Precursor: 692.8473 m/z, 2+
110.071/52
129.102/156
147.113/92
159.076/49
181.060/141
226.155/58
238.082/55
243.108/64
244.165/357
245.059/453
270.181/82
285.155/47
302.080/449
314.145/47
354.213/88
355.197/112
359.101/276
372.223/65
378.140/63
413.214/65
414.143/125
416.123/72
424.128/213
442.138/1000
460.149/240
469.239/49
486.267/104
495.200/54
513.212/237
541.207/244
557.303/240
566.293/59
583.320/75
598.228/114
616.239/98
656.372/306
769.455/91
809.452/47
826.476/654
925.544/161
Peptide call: M[+15.9949]N[-17.0265]GGTVGIVANQPK (prob. 0.75)
Precursor neutral mass: 1383.680 Da
Peak assignments: 147.11 is y1 +K, 244.17 is y2 +P, 372.22 is y3 +Q, 486.27 is y4 +N, 557.30 is y5 +A, 656.37 is y6 +V, 769.46 is y7 +I, 826.48 is y8 +G, 925.54 is y9 +V, 245.06 is b2 +M[+15.9949]N[-17.0265], 302.08 is b3 +G, 359.10 is b4 +G, 460.15 is b5 +T, 616.24 is b7 +VG, 129.10 is y1-H2O, 226.16 is y2-H2O, 354.21 is y3-H2O, 355.20 is y3-NH3, 469.24 is y4-NH3, 809.45 is y8-NH3, 181.06 is b2-CH4SO, 238.08 is b3-CH4SO, 442.14 is b5-H2O, 541.21 is b6-H2O, 598.23 is b7-H2O, 159.08 is internal GT, 243.11 is internal NQ, 270.18 is internal VGI, 285.16 is internal VAN, 314.15 is internal ANQ, 413.21 is internal VANQ

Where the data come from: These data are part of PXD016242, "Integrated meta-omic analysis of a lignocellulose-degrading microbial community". Recorded for this sample: organism: SEM1b microbial consortium (Ruminiclostridium thermocellum, Coprothermobacter proteolyticus, Methanothermobacter thermautotrophicus and others); material: cells from culture; medium: spruce cellulose medium; time: 18 h. The protease used was trypsin. Measured on Q Exactive (HCD).